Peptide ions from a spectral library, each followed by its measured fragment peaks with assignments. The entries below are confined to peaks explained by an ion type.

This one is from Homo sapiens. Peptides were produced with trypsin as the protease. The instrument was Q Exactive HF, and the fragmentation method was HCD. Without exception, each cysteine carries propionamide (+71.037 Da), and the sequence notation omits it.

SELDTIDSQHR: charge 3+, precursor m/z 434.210
<peaks>
102.055; 23 <E immonium>
110.071; 24 <H immonium>
175.118; 34 <y1>
187.143; 33 <int. TI-28>
189.086; 100 <a2>
197.128; 10 <int. TI-18>
201.123; 21 <int. LD-28>
215.138; 22 <int. TI>
217.081; 61 <b2>
229.117; 23 <int. LD>
243.133; 10 <int. EL>
264.137; 6 <y4^2>
294.168; 7 <y2-18>
312.153; 9 <b3-18>
312.178; 12 <y2>
330.165; 18 <b3>
378.192; 6 <y6^2>
419.709; 6 <y7-18^2>
428.714; 11 <y7^2>
440.235; 8 <y3>
486.229; 13 <y8^2>
527.267; 45 <y4>
625.265; 7 <y5-17>
642.292; 85 <y5>
755.377; 21 <y6>
856.424; 16 <y7>
971.452; 12 <y8>
</peaks>
Confidence: 0.99

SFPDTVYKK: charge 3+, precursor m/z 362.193
<peaks>
84.081; 38 <K-17 immonium>
88.040; 8 <D immonium>
120.081; 82 <F immonium>
129.102; 58 <y1-18>
130.086; 22 <y1-17>
136.075; 24 <Y immonium>
147.113; 41 <y1>
207.112; 100 <a2>
235.107; 6 <b2>
275.207; 11 <y2>
296.122; 6 <int. PDT-18>
298.140; 5 <int. DTV-18>
314.134; 11 <int. PDT>
316.150; 4 <int. DTV>
416.731; 3 <y7-18^2>
425.736; 9 <y7^2>
438.270; 8 <y3>
638.388; 7 <y5>
753.409; 9 <y6>
</peaks>
Confidence: 0.99